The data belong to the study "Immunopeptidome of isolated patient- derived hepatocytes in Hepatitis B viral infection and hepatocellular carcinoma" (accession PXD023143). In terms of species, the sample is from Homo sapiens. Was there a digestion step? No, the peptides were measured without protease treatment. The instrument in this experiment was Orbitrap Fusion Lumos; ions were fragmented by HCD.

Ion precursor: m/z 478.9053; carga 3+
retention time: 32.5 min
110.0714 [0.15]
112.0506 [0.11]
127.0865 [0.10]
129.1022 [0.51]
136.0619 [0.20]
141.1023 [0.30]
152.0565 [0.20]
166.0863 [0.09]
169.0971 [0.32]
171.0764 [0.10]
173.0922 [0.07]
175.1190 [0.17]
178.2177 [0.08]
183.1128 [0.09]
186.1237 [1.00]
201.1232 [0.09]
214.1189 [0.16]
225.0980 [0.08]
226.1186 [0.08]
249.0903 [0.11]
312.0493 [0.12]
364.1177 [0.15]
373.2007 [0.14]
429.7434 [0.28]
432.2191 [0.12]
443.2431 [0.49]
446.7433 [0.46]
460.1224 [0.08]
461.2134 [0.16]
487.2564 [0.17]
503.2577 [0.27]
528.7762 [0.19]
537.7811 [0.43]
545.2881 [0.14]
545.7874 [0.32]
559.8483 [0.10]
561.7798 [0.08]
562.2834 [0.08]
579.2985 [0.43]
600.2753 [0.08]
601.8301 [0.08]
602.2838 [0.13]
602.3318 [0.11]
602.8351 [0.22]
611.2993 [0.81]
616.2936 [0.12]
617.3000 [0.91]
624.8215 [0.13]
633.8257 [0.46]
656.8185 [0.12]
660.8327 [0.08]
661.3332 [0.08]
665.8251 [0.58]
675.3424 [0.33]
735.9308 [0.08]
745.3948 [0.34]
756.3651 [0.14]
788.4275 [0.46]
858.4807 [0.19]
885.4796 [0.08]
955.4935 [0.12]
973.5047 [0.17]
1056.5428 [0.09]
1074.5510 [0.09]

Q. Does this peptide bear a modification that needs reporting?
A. Yes - oxidation on M3.

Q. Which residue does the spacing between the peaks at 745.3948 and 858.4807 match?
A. Gap 113.0859: leucine or isoleucine (L/I), residue mass 113.0841.

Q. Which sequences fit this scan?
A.
- NVM(+15.99)TDLKNAQER | 99%

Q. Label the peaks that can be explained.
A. {"y1": 175.1190, "y3": 432.2191, "y4": 503.2577, "y5": 617.3000, "y6": 745.3948, "y6++": 373.2007, "y7": 858.4807, "y7++": 429.7434, "y8": 973.5047, "y8++": 487.2564, "y9": 1074.5510, "y9++": 537.7811, "y10++": 611.2993, "y11++": 660.8327, "b2": 214.1189, "y5-NH3": 600.2753, "y8-H2O": 955.4935, "y9-H2O": 1056.5428, "y9-H2O++": 528.7762, "y10-CH4SO++": 579.2985, "a2": 186.1237, "int(M(+15.99)T)": 249.0903, "int(M(+15.99)TD)": 364.1177, "y11++ isotope": 661.3332}

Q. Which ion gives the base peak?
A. What appears at m/z 186.1237 is a2, namely the first 2 residues (NV), charge 1+, minus CO.

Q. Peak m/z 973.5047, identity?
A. The peak at m/z 973.5047 belongs to y8, i.e. the last 8 residues (DLKNAQER), charge 1+.

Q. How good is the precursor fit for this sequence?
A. Against the calculated m/z of 478.9050, the error is +0.6 ppm.

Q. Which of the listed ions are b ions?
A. b2.